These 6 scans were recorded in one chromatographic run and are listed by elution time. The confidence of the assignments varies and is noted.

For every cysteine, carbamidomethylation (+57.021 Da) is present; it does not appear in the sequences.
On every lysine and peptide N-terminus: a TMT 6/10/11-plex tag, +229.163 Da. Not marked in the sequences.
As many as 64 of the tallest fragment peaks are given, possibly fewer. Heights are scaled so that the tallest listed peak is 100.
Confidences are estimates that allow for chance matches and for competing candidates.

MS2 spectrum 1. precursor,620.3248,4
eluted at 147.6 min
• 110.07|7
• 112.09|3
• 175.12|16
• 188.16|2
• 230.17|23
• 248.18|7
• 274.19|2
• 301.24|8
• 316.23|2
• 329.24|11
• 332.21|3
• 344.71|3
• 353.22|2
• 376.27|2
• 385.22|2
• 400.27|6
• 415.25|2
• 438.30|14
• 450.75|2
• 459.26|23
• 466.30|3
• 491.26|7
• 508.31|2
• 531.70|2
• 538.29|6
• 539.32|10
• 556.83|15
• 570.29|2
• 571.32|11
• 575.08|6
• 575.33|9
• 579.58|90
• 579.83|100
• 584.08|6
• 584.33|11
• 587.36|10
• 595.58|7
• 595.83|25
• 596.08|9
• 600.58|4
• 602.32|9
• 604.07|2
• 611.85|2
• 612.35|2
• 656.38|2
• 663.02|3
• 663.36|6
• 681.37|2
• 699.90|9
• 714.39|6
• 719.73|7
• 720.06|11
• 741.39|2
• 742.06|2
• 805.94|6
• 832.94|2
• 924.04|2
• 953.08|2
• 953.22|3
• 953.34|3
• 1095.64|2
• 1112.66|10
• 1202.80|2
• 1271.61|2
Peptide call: VHM[+15.9949]RPDSAQPSES[+79.9663]VKVR picked at isotope +1
Probability: 80%
Not ruled out: VHM[+15.9949]RPDSAQPS[+79.9663]ESVKVR picked at isotope +1 (15%)
Measured neutral mass: 2477.270 Da (M+1 peak)
Identified fragments, taking the likeliest candidate: 110.07: H immonium, 112.09: R-NH3 immonium, 175.12: y1, 230.17: tag ion, 274.19: y2, 301.24: a1, 316.23: y3++, 329.24: b1, 385.22: b4++, 400.27: y5-H3PO4++, 438.30: a2, 466.30: b2, 491.26: b6++, 508.31: y7-H3PO4++, 556.83: y8-H3PO4++, 570.29: b8++, 595.58: precursor-H3PO4++++, 595.83: precursor-H3PO4++++ iso1, 596.08: precursor-H3PO4++++ iso2, 604.07: precursor-CH4SO++++, 656.38: y10-H3PO4++, 699.90: y11-H3PO4++, 805.94: y13-H3PO4++, 1112.66: y8-H3PO4

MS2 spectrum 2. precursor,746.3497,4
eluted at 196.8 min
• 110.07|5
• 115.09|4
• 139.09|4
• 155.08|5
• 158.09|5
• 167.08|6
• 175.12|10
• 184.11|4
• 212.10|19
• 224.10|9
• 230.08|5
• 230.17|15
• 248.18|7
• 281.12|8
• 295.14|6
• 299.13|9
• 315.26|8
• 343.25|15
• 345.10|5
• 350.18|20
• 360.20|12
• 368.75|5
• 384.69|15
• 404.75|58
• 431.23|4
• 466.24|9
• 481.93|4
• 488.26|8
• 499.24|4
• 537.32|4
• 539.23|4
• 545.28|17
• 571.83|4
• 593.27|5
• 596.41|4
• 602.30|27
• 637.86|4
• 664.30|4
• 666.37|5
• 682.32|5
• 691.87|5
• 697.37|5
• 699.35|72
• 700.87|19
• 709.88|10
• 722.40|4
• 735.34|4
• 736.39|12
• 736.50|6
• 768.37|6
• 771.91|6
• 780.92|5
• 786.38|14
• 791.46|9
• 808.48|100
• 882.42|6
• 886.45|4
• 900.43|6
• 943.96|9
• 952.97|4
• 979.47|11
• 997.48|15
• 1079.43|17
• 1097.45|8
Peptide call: IPRPDPPASGGGS[+79.9663]AAGGDDPNSPGGGAGGAR picked at isotope +1
Probability: 90%
Not ruled out: IPRPDPPAS[+79.9663]GGGSAAGGDDPNSPGGGAGGAR picked at isotope +1 (10%)
Calculated mass: 2980.3627 Da
Backbone bonds with an ion: 16 of 30
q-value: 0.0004
Measured neutral mass: 2981.370 Da (M+1 peak)
Identified fragments, taking the likeliest candidate: 155.08: int. PG, 158.09: y1-NH3, 175.12: y1, 184.11: int. PN-CO, 212.10: int. PN, 230.08: int. GGD, 230.17: tag ion, 281.12: int. PNS-H2O, 299.13: int. PNS, 315.26: a1, 343.25: b1, 345.10: int. GGDD, 350.18: y9++, 360.20: y4, 384.69: y10-H2O++, 404.75: b5++, 431.23: y5, 466.24: int. PRPD, 488.26: y6, 499.24: y12++, 537.32: b8++, 545.28: y7, 571.83: b9-H2O++, 596.41: b3, 602.30: y8, 637.86: b11++, 666.37: b12++, 682.32: y9-NH3, 699.35: y9, 700.87: b13-H3PO4++, 736.39: b14-H3PO4++, 768.37: y10-H2O, 771.91: b15-H3PO4++, 786.38: y10, 791.46: b5-NH3, 808.48: b5, 882.42: y11-H2O, 886.45: b18-H3PO4++, 900.43: y11, 943.96: b19-H3PO4++, 979.47: y12-H2O, 997.48: y12

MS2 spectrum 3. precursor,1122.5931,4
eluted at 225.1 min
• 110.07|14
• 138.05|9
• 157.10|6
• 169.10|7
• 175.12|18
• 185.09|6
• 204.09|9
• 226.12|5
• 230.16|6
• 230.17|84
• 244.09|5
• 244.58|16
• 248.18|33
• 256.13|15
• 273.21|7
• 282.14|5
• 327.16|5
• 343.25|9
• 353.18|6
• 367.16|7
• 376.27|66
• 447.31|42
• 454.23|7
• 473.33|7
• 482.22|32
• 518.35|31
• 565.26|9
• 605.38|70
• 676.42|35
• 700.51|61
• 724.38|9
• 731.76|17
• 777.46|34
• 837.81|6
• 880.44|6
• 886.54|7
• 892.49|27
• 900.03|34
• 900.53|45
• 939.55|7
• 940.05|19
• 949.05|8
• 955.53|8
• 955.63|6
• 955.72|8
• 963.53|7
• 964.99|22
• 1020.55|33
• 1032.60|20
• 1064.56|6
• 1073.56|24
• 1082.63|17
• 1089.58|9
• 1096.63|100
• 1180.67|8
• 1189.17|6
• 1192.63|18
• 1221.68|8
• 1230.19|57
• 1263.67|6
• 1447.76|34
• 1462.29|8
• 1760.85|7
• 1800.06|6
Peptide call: LKPPAPERPPQEPPAQPST[+79.9663]PPSAEPSAATGADTASAAK picked at isotope +2
Probability: 70%
Not ruled out: LKPPAPERPPQEPPAQPS[+79.9663]TPPSAEPSAATGADTASAAK picked at isotope +2 (25%)
Measured neutral mass: 4486.343 Da (M+2 peak)
Identified fragments, taking the likeliest candidate: 157.10: int. PS-CO, 169.10: int. PA, 185.09: int. PS, 226.12: int. PQ, 230.17: tag ion, 244.09: int. GAD, 256.13: int. PSA, 282.14: int. PPS, 327.16: int. PSAA, 343.25: b1, 353.18: int. PPSA, 376.27: y1, 447.31: y2, 482.22: int. PPSAE, 518.35: y3, 605.38: y4, 676.42: y5, 700.51: b2, 724.38: y14++, 777.46: y6, 892.49: y7, 900.03: b12++, 900.53: b12++ iso1, 939.55: b13-H2O++, 940.05: b13-H2O++ iso1, 963.53: y8, 964.99: y19++, 1020.55: y9, 1032.60: b15++, 1096.63: b16++, 1192.63: y11, 1230.19: b19-H3PO4++, 1263.67: y12, 1447.76: y14

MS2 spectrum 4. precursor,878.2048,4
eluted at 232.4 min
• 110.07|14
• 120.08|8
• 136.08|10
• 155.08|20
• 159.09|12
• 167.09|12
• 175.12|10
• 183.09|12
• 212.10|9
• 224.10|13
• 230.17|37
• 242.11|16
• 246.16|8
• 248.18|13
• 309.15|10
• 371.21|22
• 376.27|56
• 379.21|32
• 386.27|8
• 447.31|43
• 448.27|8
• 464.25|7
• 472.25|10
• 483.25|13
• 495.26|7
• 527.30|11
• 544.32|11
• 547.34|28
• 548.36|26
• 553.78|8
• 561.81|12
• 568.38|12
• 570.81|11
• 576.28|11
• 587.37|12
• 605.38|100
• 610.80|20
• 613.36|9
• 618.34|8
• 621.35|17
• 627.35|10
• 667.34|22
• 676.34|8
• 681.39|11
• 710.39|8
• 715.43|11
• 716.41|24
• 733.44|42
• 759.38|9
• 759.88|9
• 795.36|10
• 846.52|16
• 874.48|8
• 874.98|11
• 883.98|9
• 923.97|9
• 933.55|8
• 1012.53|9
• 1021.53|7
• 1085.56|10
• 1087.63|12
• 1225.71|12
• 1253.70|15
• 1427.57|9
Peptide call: RLS[+79.9663]LGEGESLPSLGGTMGSAGPGPGSLQGTAK picked at isotope +2
Probability: 90%
Calculated mass: 3506.7846 Da
Backbone bonds with an ion: 13 of 31
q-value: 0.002
Measured neutral mass: 3508.790 Da (M+2 peak)
Identified fragments: 155.08: int. GP, 212.10: int. GPG, 224.10: int. PGS-H2O, 230.17: tag ion, 242.11: int. PGS, 309.15: int. GPGP, 376.27: y1, 386.27: b1, 447.31: y2, 483.25: b6++, 527.30: b8-H3PO4++, 544.32: y9++, 548.36: y3, 568.38: b3-H3PO4, 570.81: b9-H3PO4++, 576.28: b8++, 587.37: y4-H2O, 605.38: y4, 610.80: b9-H2O++, 621.35: y11++, 627.35: b10-H3PO4++, 667.34: b10-H2O++, 676.34: b10++, 715.43: y5-H2O, 716.41: y5-NH3, 733.44: y5, 759.38: b12-H2O++, 759.88: b12-H2O++ iso1, 846.52: y6, 933.55: y7, 1021.53: y21-H2O++, 1087.63: y9, 1253.70: b10-H3PO4

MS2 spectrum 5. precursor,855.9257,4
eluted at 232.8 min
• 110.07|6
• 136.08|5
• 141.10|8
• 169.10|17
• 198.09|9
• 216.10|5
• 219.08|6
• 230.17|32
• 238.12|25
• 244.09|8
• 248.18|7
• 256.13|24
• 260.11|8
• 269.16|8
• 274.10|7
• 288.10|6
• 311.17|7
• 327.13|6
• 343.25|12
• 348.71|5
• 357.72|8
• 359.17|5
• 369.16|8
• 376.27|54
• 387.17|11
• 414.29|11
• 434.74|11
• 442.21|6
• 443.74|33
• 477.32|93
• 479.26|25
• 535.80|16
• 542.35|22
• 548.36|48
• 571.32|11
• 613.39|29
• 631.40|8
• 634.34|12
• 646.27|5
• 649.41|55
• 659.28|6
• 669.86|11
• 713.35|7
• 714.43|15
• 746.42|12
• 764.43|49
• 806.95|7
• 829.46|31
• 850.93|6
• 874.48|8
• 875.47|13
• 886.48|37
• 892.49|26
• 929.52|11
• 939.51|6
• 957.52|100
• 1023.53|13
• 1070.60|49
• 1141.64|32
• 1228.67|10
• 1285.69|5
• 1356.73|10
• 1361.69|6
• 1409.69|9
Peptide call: IAQATDGALASGAM[+15.9949]GT[+79.9663]GVLPASMMQDTATK picked at isotope +1
Probability: 80%
Not ruled out: IAQATDGALASGAMGT[+79.9663]GVLPASM[+15.9949]MQDTATK picked at isotope +1 (10%); IAQATDGALAS[+79.9663]GAM[+15.9949]GTGVLPASMMQDTATK picked at isotope +1 (5%)
Measured neutral mass: 3419.674 Da (M+1 peak)
Identified fragments, taking the likeliest candidate: 141.10: int. PA-CO, 169.10: int. PA, 198.09: int. ASG-H2O, 216.10: int. ASG, 219.08: int. AM[+15.9949], 230.17: tag ion, 238.12: int. PAS-H2O, 244.09: int. QD, 256.13: int. PAS, 260.11: int. MQ, 274.10: int. TDG, 343.25: b1, 376.27: y1, 387.17: int. PASM, 414.29: b2, 477.32: y2, 542.35: b3, 548.36: y3, 613.39: b4, 631.40: y4-H2O, 646.27: int. PASMMQ, 649.41: y4, 714.43: b5, 746.42: y5-H2O, 764.43: y5, 829.46: b6, 874.48: y6-H2O, 875.47: y6-NH3, 886.48: b7, 892.49: y6, 929.52: a8, 939.51: b8-H2O, 957.52: b8, 1023.53: y7, 1070.60: b9, 1141.64: b10, 1228.67: b11, 1285.69: b12, 1356.73: b13, 1409.69: y11

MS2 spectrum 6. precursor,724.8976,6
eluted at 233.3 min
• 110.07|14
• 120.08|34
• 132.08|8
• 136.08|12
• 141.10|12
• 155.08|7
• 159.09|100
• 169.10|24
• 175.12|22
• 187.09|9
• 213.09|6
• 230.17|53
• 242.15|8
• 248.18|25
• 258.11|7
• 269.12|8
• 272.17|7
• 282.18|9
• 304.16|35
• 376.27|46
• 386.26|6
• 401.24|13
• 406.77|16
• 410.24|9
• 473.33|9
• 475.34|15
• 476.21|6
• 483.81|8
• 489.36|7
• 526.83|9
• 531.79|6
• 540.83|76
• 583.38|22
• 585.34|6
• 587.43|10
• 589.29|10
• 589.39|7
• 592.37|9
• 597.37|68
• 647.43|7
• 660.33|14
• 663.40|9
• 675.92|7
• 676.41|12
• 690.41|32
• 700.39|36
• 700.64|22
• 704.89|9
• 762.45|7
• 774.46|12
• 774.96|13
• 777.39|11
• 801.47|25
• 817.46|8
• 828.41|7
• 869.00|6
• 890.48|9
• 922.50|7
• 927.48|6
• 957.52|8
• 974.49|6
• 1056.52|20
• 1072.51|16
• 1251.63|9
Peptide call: KPQPGNLWPALQETAIQASFKPPT[+79.9663]SNIALGDER picked at isotope +2
Probability: 80%
Not ruled out: KPQPGNLWPALQETAIQAS[+79.9663]FKPPTSNIALGDER picked at isotope +2 (10%); KPQPGNLWPALQETAIQASFKPPTS[+79.9663]NIALGDER picked at isotope +2 (10%)
Measured neutral mass: 4343.342 Da (M+2 peak)
Identified fragments, taking the likeliest candidate: 120.08: F immonium, 141.10: int. PA-CO, 155.08: int. PG, 159.09: W immonium, 169.10: int. PA, 175.12: y1, 230.17: tag ion, 242.15: int. LQ, 258.11: int. QE, 269.12: int. PGN, 282.18: int. PAL, 304.16: y2, 406.77: b3++, 410.24: int. PALQ, 476.21: y4, 483.81: b5++, 540.83: b6++, 587.43: b1, 589.29: y5, 592.37: int. SFK, 597.37: b7++, 660.33: y6, 663.40: int. ASFK, 690.41: b8++, 774.46: b10++, 774.96: b10++ iso1, 927.48: y14++, 957.52: y16-H3PO4++, 974.49: y9, 1251.63: y12-H3PO4

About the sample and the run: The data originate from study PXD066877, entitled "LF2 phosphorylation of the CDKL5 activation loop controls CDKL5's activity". Taxon: Chlamydomonas reinhardtii. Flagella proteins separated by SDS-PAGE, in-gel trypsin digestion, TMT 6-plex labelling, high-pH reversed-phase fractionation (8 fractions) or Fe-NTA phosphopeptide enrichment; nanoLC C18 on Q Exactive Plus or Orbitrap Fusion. Recorded for this sample: method: TMT 6-plex, Q Exactive Plus. enzyme=trypsin. The experiment used HCD for fragmentation.